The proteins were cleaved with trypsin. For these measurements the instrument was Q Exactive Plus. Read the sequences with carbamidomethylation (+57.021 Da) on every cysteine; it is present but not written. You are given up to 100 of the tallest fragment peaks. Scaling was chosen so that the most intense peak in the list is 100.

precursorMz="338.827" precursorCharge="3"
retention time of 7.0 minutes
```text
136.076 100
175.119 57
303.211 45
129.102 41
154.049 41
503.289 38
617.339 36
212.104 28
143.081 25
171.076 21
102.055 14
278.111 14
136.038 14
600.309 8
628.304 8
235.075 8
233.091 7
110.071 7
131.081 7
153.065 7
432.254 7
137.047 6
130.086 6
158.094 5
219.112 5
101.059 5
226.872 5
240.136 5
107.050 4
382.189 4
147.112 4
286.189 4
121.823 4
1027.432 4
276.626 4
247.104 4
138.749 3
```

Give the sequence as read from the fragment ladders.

For precursor m/z 338.827 and charge 3+: neutral mass 1013.459 Da.

y series (read from the C-terminus; start 19.018, water plus a proton):
y1 175.119: +156.101 = R
y2 303.211: +128.092 = K
y3 432.254: +129.043 = E
y4 503.289: +71.035 = A
y5 617.339: +114.050 = N
From the last y ion to the whole peptide (MH+): 397.13 = unidentified residues

Result: <397.13>NAEKR, incomplete where a mass is shown.

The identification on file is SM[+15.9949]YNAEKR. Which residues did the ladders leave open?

SM[+15.9949]Y accounts for the 397.13 gap (calc. 397.131).
The peptide's calculated mass is 1013.460 Da.

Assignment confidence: very high, 99%
Interpreted peaks:
136.08: Y immonium
175.12: y1
303.21: y2
503.29: y4
617.34: y5
171.08: b2-CH4SO
102.06: E immonium
278.11: int YN
600.31: y5-NH3
235.08: b2
432.25: y3
158.09: y1-NH3
382.19: y6-NH3²⁺
286.19: y2-NH3